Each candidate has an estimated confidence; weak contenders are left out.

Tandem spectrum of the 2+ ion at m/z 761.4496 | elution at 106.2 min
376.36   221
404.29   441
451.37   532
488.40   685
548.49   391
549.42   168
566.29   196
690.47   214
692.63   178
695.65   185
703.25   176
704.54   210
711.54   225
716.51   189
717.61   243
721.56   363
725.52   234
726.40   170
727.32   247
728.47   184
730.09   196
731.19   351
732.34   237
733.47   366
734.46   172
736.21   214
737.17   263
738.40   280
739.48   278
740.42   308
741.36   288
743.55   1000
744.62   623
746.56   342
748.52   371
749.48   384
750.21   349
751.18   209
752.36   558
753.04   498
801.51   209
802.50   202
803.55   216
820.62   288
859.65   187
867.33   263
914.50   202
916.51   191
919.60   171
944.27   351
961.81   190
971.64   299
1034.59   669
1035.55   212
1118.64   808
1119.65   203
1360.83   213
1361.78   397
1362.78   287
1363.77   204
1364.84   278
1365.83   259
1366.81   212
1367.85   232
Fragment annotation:
488.40 y4
801.51 y7 +VVD
914.50 y8 +I
971.64 y9 +G
1118.64 y10 +F
404.29 b1 +(+304.21)-V
721.56 b4 +FGI
820.62 b5 +V
919.60 b6 +V
1034.59 b7 +D
376.36 a1
752.36 p-H2O++
1035.55 b7 13C
1119.65 y10 13C
Peptide matches: {"(+304.21)-VFGIVVDEAIR": "confident, 99%"}
Mass error: -2.7 ppm
Intensity explained: 27%
Precursor neutral mass: 1520.885 Da
Termini: one end was not made by the enzyme
Order not fixed by the main ion series: E8-R11

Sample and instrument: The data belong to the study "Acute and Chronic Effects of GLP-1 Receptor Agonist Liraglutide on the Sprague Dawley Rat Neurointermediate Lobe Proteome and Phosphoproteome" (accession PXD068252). Species of origin: Rattus norvegicus. Cleavage enzyme: trypsin. Instrument: Orbitrap Fusion Lumos; fragmentation: CID. Fragment m/z values are accurate only to about 0.5.